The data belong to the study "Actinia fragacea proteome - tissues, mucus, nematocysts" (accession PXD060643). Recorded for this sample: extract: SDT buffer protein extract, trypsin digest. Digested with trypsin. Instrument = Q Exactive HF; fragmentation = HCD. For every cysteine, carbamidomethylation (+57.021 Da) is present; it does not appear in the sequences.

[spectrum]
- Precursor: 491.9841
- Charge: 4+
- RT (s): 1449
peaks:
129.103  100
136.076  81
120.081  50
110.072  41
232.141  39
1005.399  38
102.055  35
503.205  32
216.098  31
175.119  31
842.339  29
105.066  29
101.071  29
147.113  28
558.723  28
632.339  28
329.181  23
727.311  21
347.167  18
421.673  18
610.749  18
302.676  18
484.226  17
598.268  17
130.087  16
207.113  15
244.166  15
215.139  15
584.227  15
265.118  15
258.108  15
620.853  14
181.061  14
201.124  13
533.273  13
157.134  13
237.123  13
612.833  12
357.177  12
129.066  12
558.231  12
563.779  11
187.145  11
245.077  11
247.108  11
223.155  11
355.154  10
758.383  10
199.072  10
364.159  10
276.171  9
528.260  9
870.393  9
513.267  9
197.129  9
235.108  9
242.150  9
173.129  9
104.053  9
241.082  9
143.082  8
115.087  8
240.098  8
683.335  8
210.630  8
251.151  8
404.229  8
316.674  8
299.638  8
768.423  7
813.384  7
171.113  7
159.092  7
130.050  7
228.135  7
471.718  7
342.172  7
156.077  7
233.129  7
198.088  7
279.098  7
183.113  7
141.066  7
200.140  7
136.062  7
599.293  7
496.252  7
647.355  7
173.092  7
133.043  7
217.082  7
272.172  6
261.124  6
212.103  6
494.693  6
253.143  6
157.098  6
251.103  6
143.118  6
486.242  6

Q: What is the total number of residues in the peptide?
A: It contains 16 residues.

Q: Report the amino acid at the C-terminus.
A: R, that is, arginine.

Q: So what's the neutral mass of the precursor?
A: The expression (m/z − 1.00728) × 4 evaluates to 1963.907 Da.

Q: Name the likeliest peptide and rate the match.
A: FKQEVLSQYDENHDGR - 99%

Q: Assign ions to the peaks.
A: 175.119 y1 +R | 232.141 y2 +G | 347.167 y3 +D | 484.226 y4 +H | 598.268 y5 +N | 299.638 y5²⁺ | 727.311 y6 +E | 364.159 y6²⁺ | 842.339 y7 +D | 421.673 y7²⁺ | 1005.399 y8 +Y | 503.205 y8²⁺ | 610.749 y10²⁺ +SQ | 276.171 b2 +FK | 404.229 b3 +Q | 533.273 b4 +E | 632.339 b5 +V | 316.674 b5²⁺ | 355.154 y6-H2O²⁺ | 494.693 y8-NH3²⁺ | 558.231 y9-H2O²⁺ | 558.723 y9-NH3²⁺ | 329.181 int LSQ | 357.177 int QEV | 101.071 Imm-Q | 102.055 Imm-E | 110.072 Imm-H | 120.081 Imm-F | 136.076 Imm-Y

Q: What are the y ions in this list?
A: y1, y2, y3, y4, y5, y6, y7, y8 and y10.

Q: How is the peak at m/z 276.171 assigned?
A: The ion b2 accounts for m/z 276.171: the first 2 residues (FK), charge 1+.

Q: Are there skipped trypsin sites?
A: 1, namely after K2.